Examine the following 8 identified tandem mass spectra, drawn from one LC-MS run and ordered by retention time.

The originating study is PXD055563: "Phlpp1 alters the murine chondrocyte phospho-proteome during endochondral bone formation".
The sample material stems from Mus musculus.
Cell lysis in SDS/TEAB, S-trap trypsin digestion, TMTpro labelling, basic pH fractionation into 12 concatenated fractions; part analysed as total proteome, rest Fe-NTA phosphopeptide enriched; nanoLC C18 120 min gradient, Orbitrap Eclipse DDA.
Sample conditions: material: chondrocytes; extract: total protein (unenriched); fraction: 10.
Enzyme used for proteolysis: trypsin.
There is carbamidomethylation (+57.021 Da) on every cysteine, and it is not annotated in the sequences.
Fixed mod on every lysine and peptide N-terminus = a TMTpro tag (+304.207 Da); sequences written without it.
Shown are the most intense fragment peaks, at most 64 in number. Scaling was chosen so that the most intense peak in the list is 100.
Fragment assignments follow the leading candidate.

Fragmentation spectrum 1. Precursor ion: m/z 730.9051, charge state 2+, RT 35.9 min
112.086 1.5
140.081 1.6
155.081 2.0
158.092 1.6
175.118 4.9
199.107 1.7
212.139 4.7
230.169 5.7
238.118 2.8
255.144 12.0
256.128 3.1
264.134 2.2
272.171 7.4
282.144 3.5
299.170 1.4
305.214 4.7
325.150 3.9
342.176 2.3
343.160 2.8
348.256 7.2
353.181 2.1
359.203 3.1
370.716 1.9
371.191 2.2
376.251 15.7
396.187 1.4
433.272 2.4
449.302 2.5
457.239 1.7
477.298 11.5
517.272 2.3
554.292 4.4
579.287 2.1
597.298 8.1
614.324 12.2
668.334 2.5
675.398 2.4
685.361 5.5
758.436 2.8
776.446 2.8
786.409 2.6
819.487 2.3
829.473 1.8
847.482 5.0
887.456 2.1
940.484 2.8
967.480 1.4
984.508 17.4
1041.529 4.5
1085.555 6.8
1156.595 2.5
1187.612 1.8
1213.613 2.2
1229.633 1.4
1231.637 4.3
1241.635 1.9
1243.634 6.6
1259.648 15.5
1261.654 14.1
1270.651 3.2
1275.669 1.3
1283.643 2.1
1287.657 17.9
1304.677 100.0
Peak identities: {"y1": 175.118, "y2": 272.171, "y3": 359.203, "y5": 517.272, "y6": 614.324, "y7": 685.361, "y8": 786.409, "y9": 887.456, "y10": 984.508, "y11": 1085.555, "b1": 376.251, "b2": 477.298, "b4": 675.398, "b5": 776.446, "b6": 847.482, "y1-NH3": 158.092, "y2-NH3": 255.144, "y3-NH3": 342.176, "y6-NH3": 597.298, "y7-NH3": 668.334, "y10-NH3": 967.480, "b5-H2O": 758.436, "b6-H2O": 829.473, "a1": 348.256, "a2": 449.302, "a6": 819.487, "int. PGT-H2O": 238.118, "int. PGT": 256.128, "int. PGTS": 343.160, "int. PTTA": 371.191, "imm(R-NH3)": 112.086, "cleaved tag": 305.214}
Matches:
1. ATPTTAPGTSPR (firm)
Molecular formula: C56[13C]7H106N16[15N]2O21
Backbone bonds with an ion: 10 of 11
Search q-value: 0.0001
Source protein: Arf-GAP with GTPase, ANK repeat and PH domain-containing protein 3 (Agap3, Q8VHH5)

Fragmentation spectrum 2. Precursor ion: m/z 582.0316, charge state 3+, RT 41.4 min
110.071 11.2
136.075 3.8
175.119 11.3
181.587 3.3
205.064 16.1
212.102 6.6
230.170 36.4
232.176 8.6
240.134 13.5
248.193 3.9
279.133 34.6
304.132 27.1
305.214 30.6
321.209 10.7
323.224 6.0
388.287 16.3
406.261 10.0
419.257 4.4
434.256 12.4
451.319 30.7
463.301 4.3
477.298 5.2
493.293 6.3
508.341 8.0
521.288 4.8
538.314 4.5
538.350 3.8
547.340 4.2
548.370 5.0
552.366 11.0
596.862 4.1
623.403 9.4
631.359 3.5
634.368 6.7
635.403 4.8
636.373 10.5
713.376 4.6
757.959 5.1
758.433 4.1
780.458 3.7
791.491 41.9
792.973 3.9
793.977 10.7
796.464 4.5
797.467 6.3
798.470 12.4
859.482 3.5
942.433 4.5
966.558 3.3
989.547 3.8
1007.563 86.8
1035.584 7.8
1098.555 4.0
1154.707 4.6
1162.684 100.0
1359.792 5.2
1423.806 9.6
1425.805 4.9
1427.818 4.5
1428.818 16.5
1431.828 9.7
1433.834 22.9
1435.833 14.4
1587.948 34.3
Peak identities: {"y1": 451.319, "y2": 552.366, "y3": 623.403, "y5": 791.491, "b1": 434.256, "b2": 521.288, "b3^2": 477.298, "b6^2": 596.862, "a1": 406.261, "a2": 493.293, "cleaved tag": 305.214}
Matches:
1. ESKPAATK (firm)
Molecular formula: C59[13C]21H137N13[15N]6O22
Backbone bonds with an ion: 6 of 7
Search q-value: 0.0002
Source protein: Cyclin-dependent kinase 13 (Cdk13, Q69ZA1)

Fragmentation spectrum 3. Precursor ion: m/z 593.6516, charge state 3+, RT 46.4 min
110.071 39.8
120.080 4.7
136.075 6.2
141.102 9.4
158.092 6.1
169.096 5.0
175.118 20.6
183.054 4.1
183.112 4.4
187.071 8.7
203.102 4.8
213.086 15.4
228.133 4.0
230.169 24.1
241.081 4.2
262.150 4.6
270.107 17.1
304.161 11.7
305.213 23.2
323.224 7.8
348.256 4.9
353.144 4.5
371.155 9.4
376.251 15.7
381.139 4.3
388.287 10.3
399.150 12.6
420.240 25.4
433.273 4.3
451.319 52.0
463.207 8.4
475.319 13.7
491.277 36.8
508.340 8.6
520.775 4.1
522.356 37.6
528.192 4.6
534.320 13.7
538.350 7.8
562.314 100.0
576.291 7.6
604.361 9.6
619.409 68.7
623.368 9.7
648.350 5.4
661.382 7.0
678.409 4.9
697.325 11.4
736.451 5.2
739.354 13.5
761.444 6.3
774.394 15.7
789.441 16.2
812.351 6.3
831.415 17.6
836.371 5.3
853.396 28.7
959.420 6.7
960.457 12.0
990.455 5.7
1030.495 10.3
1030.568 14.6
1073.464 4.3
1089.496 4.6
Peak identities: {"y1": 451.319, "y2": 522.356, "y3": 619.409, "b1": 420.240, "b2": 491.277, "b3": 562.314, "b5": 774.394, "b6": 831.415, "b7": 960.457, "b8": 1089.496, "a3": 534.320, "int. AP-CO": 141.102, "int. AP": 169.096, "int. GE": 187.071, "int. PD": 213.086, "int. PDG": 270.107, "int. PDGE": 399.150, "int. PDGEE": 528.192, "cleaved tag": 305.213}
Matches:
1. DAAPDGEEAPAK (firm)
Molecular formula: C64[13C]14H125N15[15N]4O27
Backbone bonds with an ion: 10 of 11
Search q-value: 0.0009
Source protein: Methionine synthase reductase (Mtrr, Q8C1A3)
Another precursor seems to contribute: AVEGQHNYLCAGR, charge 3, m/z 593.64; its peaks: y1 175.118, y4 463.207, b2 475.319, y5 576.291, b3 604.361, b4 661.382, y6 739.354, b5 789.441, y7 853.396, y8 990.455

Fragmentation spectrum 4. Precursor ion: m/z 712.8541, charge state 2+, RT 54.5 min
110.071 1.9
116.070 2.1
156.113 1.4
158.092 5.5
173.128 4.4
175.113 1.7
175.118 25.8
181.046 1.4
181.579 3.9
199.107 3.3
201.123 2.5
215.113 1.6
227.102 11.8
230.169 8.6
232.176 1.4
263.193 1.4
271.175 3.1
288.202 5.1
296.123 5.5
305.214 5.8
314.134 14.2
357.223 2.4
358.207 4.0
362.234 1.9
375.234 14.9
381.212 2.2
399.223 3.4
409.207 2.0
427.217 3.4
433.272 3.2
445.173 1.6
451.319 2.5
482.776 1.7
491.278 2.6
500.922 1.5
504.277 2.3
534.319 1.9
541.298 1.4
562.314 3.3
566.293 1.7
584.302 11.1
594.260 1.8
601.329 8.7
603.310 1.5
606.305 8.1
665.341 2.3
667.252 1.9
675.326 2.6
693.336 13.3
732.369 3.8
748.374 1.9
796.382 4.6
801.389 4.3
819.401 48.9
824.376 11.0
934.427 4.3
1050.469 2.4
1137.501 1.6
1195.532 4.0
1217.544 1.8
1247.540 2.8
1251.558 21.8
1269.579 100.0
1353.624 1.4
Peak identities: {"y1": 175.118, "y2": 288.202, "y3": 375.234, "y4": 504.277, "y5": 601.329, "y6": 732.369, "y7": 819.401, "y8": 934.427, "b1": 362.234, "b2": 491.278, "b3": 606.305, "b4": 693.336, "b5": 824.376, "b7": 1050.469, "b8": 1137.501, "y1-NH3": 158.092, "y2-NH3": 271.175, "y3-H2O": 357.223, "y3-NH3": 358.207, "y5-NH3": 584.302, "y7-H2O": 801.389, "b4-H2O": 675.326, "a4": 665.341, "a5": 796.382, "int. SL-CO": 173.128, "int. PE-CO": 199.107, "int. SL": 201.123, "int. PE": 227.102, "int. PES-H2O": 296.123, "int. PES": 314.134, "int. PESL": 427.217, "int. SMPE": 445.173, "cleaved tag": 305.214}
Matches:
1. GEDSMPESLR (firm)
Molecular formula: C52[13C]7H98N14[15N]2O22S
Backbone bonds with an ion: 9 of 9
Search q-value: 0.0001
Source protein: UDP-glucose 4-epimerase (Gale, Q8R059)

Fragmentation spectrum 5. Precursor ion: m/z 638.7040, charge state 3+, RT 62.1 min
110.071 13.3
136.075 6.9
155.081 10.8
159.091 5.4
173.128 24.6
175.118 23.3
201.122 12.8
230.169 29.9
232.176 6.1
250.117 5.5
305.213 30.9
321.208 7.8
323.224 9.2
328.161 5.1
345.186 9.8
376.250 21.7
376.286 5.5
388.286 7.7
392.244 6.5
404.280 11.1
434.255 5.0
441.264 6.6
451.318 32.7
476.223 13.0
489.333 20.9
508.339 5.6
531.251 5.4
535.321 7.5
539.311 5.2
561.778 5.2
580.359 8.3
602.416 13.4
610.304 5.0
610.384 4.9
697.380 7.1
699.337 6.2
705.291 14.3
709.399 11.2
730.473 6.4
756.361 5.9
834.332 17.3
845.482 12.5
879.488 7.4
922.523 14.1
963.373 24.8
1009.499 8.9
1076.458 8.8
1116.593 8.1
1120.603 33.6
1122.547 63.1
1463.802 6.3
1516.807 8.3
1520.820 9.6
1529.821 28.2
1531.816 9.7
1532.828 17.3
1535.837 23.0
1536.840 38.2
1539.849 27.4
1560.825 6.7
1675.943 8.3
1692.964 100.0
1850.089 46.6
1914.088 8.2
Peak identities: {"y1": 451.318, "y2": 580.359, "y3": 709.399, "b1": 376.250, "b2": 489.333, "b3": 602.416, "b4": 730.473, "p": 1914.088, "cleaved tag": 305.213}
Matches:
1. AILQATM[+15.9949]REEK (good)
Molecular formula: C70[13C]14H146N18[15N]4O25S
Backbone bonds with an ion: 7 of 10
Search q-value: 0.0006
Source protein: Aminoacyl tRNA synthase complex-interacting multifunctional protein 1 (Aimp1, P31230)

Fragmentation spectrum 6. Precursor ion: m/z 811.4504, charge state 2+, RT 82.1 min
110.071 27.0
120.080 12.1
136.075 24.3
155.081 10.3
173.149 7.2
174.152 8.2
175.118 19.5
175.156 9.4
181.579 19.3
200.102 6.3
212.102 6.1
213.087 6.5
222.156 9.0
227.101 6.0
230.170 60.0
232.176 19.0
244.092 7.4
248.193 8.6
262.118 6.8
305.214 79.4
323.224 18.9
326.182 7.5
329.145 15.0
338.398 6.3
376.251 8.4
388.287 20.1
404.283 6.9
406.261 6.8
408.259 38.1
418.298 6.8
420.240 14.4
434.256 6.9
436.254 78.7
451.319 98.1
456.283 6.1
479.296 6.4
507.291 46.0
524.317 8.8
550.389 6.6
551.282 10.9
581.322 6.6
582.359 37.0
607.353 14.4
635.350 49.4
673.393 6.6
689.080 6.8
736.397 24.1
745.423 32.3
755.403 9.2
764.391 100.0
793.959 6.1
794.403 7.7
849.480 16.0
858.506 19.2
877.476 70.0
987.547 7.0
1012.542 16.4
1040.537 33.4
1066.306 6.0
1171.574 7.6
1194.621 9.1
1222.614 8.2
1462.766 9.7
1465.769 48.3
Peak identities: {"y1": 451.319, "y2": 582.359, "y3": 745.423, "y4": 858.506, "y5": 987.547, "b1": 436.254, "b2": 507.291, "b3": 635.350, "b4": 764.391, "b5": 877.476, "b6": 1040.537, "b7": 1171.574, "a1": 408.259, "a2": 479.296, "a3": 607.353, "a4": 736.397, "a5": 849.480, "a6": 1012.542, "int. AQ": 200.102, "int. AQE": 329.145, "imm(Y)": 136.075, "cleaved tag": 305.214}
Matches:
1. MAQELYMK (firm)
Molecular formula: C60[13C]14H122N12[15N]4O19S2
Backbone bonds with an ion: 7 of 7
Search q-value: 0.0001
Source protein: Eukaryotic translation initiation factor 3 subunit B (Eif3b, Q8JZQ9)

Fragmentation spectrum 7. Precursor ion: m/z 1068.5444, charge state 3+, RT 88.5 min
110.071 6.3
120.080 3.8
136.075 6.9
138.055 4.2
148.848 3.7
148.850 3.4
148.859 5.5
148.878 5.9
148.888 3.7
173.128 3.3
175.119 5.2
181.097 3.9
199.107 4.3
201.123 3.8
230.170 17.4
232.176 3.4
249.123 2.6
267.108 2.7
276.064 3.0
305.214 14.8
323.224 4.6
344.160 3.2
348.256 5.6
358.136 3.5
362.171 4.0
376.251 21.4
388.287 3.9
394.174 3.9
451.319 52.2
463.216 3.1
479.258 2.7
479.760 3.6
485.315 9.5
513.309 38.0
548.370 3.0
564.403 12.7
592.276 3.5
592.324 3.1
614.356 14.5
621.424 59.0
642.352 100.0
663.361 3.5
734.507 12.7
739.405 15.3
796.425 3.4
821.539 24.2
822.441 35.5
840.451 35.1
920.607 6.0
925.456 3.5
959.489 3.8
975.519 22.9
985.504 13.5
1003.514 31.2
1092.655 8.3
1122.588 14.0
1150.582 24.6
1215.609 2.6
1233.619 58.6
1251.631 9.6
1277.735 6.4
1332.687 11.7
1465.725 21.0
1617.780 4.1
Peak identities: {"y1": 451.319, "y2": 564.403, "y3": 621.424, "y4": 734.507, "y5": 821.539, "y6": 920.607, "y8": 1092.655, "y10": 1277.735, "b1": 376.251, "b2": 513.309, "b3": 642.352, "b4": 739.405, "b5": 840.451, "b6": 1003.514, "b7": 1150.582, "b8": 1251.631, "b10": 1465.725, "b5-H2O": 822.441, "b6-H2O": 985.504, "b8-H2O": 1233.619, "b9-H2O": 1332.687, "a1": 348.256, "a2": 485.315, "a3": 614.356, "a6": 975.519, "a7": 1122.588, "int. TV-CO": 173.128, "int. PT-H2O": 181.097, "int. PT": 199.107, "int. TV": 201.123, "int. FT": 249.123, "int. HE": 267.108, "int. DC": 276.064, "int. PTY-H2O": 344.160, "int. GQGD": 358.136, "int. PTY": 362.171, "int. FTVD": 463.216, "imm(H)": 110.071, "imm(F)": 120.080, "imm(Y)": 136.075, "cleaved tag": 305.214}
Matches:
1. AHEPTYFTVDCTEAGQGDVSIGIK (firm)
Molecular formula: C128[13C]14H221N31[15N]4O46S
Backbone bonds with an ion: 17 of 23
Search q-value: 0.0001
Source protein: Filamin-A (Flna, Q8BTM8)

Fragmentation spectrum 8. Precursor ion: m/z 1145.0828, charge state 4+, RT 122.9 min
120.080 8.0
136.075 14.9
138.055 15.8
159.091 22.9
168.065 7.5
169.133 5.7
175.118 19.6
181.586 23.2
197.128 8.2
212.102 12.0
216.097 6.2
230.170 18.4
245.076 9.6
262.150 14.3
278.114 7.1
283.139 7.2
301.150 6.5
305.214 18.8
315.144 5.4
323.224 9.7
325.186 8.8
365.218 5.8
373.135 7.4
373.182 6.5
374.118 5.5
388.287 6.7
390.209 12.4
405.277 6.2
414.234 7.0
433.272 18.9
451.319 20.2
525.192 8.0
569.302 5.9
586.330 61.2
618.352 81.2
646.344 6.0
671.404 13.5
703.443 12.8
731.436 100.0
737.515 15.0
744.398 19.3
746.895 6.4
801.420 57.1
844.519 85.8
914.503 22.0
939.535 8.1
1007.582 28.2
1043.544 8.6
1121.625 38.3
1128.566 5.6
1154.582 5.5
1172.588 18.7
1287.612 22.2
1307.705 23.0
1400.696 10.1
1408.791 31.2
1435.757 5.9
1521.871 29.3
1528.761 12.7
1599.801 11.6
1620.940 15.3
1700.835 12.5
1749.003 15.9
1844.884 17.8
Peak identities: {"y1": 175.118, "y2": 262.150, "y3": 390.209, "y5": 586.330, "y7": 744.398, "y8": 801.420, "y9": 914.503, "y10": 1043.544, "y11": 1172.588, "y12": 1287.612, "y13": 1400.696, "y14": 1528.761, "y15": 1599.801, "y16": 1700.835, "b1": 433.272, "b3": 618.352, "b4": 731.436, "b5": 844.519, "b6": 1007.582, "b7": 1121.625, "b8": 1307.705, "b9": 1435.757, "y3-NH3": 373.182, "y5-NH3": 569.302, "y11-H2O": 1154.582, "a1": 405.277, "a4": 703.443, "int. PV-CO": 169.133, "int. PV": 197.128, "int. QS": 216.097, "int. DE": 245.076, "int. YN": 278.114, "int. TAQ-H2O": 283.139, "int. TAQ": 301.150, "int. WQ": 315.144, "int. PVQ": 325.186, "int. QDE": 373.135, "int. DEE": 374.118, "int. LTAQ": 414.234, "imm(Y)": 136.075, "imm(W)": 159.091, "cleaved tag": 305.214}
Matches:
1. QGQIIYNWQGAQSTQDEVAASAILTAQLDEELGGTPVQSR (firm)
Molecular formula: C191[13C]7H315N53[15N]2O69
Backbone bonds with an ion: 22 of 39
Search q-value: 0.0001
Source protein: Gelsolin (Gsn, P13020)